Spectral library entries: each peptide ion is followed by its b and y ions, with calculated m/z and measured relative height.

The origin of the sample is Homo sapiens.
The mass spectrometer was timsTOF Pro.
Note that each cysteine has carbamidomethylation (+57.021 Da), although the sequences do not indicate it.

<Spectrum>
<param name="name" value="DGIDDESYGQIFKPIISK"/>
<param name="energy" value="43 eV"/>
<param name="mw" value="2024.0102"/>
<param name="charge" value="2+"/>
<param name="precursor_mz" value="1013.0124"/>
<peaks>
  <peak mz="234.145" intensity="21" ann="y2"/>
  <peak mz="286.140" intensity="26" ann="b3"/>
  <peak mz="347.229" intensity="93" ann="y3"/>
  <peak mz="401.167" intensity="23" ann="b4"/>
  <peak mz="460.313" intensity="21" ann="y4"/>
  <peak mz="516.194" intensity="27" ann="b5"/>
  <peak mz="557.366" intensity="100" ann="y5"/>
  <peak mz="645.236" intensity="88" ann="b6"/>
  <peak mz="685.461" intensity="41" ann="y6"/>
  <peak mz="732.268" intensity="34" ann="b7"/>
  <peak mz="832.529" intensity="29" ann="y7"/>
  <peak mz="945.613" intensity="89" ann="y8"/>
  <peak mz="952.353" intensity="17" ann="b9"/>
  <peak mz="1073.672" intensity="9" ann="y9"/>
  <peak mz="1080.412" intensity="50" ann="b10"/>
  <peak mz="1130.693" intensity="38" ann="y10"/>
  <peak mz="1193.496" intensity="42" ann="b11"/>
  <peak mz="1293.757" intensity="22" ann="y11"/>
  <peak mz="1340.564" intensity="49" ann="b12"/>
  <peak mz="1380.789" intensity="19" ann="y12"/>
</peaks>
</Spectrum>

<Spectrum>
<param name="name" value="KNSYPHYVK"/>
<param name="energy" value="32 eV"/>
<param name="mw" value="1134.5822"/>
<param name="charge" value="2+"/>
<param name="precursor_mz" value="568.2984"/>
<peaks>
  <peak mz="246.181" intensity="62" ann="y2"/>
  <peak mz="409.245" intensity="37" ann="y3"/>
  <peak mz="590.293" intensity="20" ann="b5"/>
  <peak mz="643.356" intensity="37" ann="y5"/>
  <peak mz="727.352" intensity="100" ann="b6"/>
  <peak mz="890.416" intensity="59" ann="b7"/>
  <peak mz="989.484" intensity="54" ann="b8"/>
  <peak mz="1007.495" intensity="39" ann="y8"/>
</peaks>
</Spectrum>

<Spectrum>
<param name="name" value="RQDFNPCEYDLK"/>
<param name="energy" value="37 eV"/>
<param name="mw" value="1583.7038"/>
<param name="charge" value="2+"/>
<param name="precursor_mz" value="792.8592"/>
<peaks>
  <peak mz="260.197" intensity="33" ann="y2"/>
  <peak mz="285.167" intensity="75" ann="b2"/>
  <peak mz="375.224" intensity="96" ann="y3"/>
  <peak mz="400.194" intensity="61" ann="b3"/>
  <peak mz="538.287" intensity="49" ann="y4"/>
  <peak mz="547.262" intensity="75" ann="b4"/>
  <peak mz="661.305" intensity="90" ann="b5"/>
  <peak mz="667.330" intensity="69" ann="y5"/>
  <peak mz="827.360" intensity="100" ann="y6"/>
  <peak mz="918.389" intensity="57" ann="b7"/>
  <peak mz="924.413" intensity="48" ann="y7"/>
  <peak mz="1038.456" intensity="46" ann="y8"/>
  <peak mz="1047.431" intensity="52" ann="b8"/>
  <peak mz="1185.525" intensity="16" ann="y9"/>
  <peak mz="1210.495" intensity="33" ann="b9"/>
  <peak mz="1300.551" intensity="15" ann="y10"/>
  <peak mz="1325.521" intensity="19" ann="b10"/>
  <peak mz="1438.606" intensity="76" ann="b11"/>
</peaks>
</Spectrum>

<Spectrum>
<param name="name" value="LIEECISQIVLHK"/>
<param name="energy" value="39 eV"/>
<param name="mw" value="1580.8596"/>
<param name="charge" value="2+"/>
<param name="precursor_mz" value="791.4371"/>
<peaks>
  <peak mz="227.175" intensity="47" ann="b2"/>
  <peak mz="284.172" intensity="100" ann="y2"/>
  <peak mz="356.218" intensity="40" ann="b3"/>
  <peak mz="397.256" intensity="42" ann="y3"/>
  <peak mz="485.261" intensity="41" ann="b4"/>
  <peak mz="496.324" intensity="76" ann="y4"/>
  <peak mz="609.408" intensity="55" ann="y5"/>
  <peak mz="645.291" intensity="69" ann="b5"/>
  <peak mz="737.467" intensity="68" ann="y6"/>
  <peak mz="758.375" intensity="40" ann="b6"/>
  <peak mz="824.499" intensity="81" ann="y7"/>
  <peak mz="845.407" intensity="17" ann="b7"/>
  <peak mz="937.583" intensity="17" ann="y8"/>
  <peak mz="973.466" intensity="14" ann="b8"/>
  <peak mz="1086.550" intensity="12" ann="b9"/>
  <peak mz="1097.614" intensity="30" ann="y9"/>
  <peak mz="1185.618" intensity="19" ann="b10"/>
  <peak mz="1226.656" intensity="23" ann="y10"/>
  <peak mz="1298.702" intensity="28" ann="b11"/>
  <peak mz="1355.699" intensity="35" ann="y11"/>
  <peak mz="1435.761" intensity="18" ann="b12"/>
</peaks>
</Spectrum>

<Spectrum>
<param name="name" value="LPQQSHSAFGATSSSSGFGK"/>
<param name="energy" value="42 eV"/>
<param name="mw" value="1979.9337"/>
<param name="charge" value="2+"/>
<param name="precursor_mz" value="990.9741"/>
<peaks>
  <peak mz="351.203" intensity="87" ann="y3"/>
  <peak mz="408.224" intensity="55" ann="y4"/>
  <peak mz="467.261" intensity="100" ann="b4"/>
  <peak mz="495.256" intensity="68" ann="y5"/>
  <peak mz="554.293" intensity="12" ann="b5"/>
  <peak mz="582.288" intensity="51" ann="y6"/>
  <peak mz="669.320" intensity="46" ann="y7"/>
  <peak mz="691.352" intensity="83" ann="b6"/>
  <peak mz="756.352" intensity="39" ann="y8"/>
  <peak mz="778.384" intensity="71" ann="b7"/>
  <peak mz="849.421" intensity="13" ann="b8"/>
  <peak mz="857.400" intensity="13" ann="y9"/>
  <peak mz="985.458" intensity="24" ann="y11"/>
  <peak mz="996.490" intensity="61" ann="b9"/>
  <peak mz="1124.548" intensity="61" ann="b11"/>
  <peak mz="1132.527" intensity="32" ann="y12"/>
  <peak mz="1225.596" intensity="46" ann="b12"/>
</peaks>
</Spectrum>

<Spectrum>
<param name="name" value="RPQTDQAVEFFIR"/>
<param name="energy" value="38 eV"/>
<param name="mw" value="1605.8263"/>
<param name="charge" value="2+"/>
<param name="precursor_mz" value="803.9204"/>
<peaks>
  <peak mz="288.203" intensity="54" ann="y2"/>
  <peak mz="435.271" intensity="38" ann="y3"/>
  <peak mz="483.267" intensity="12" ann="b4"/>
  <peak mz="582.340" intensity="100" ann="y4"/>
  <peak mz="598.294" intensity="76" ann="b5"/>
  <peak mz="726.353" intensity="35" ann="b6"/>
  <peak mz="810.451" intensity="46" ann="y6"/>
  <peak mz="1009.547" intensity="56" ann="y8"/>
  <peak mz="1025.501" intensity="24" ann="b9"/>
  <peak mz="1172.569" intensity="24" ann="b10"/>
</peaks>
</Spectrum>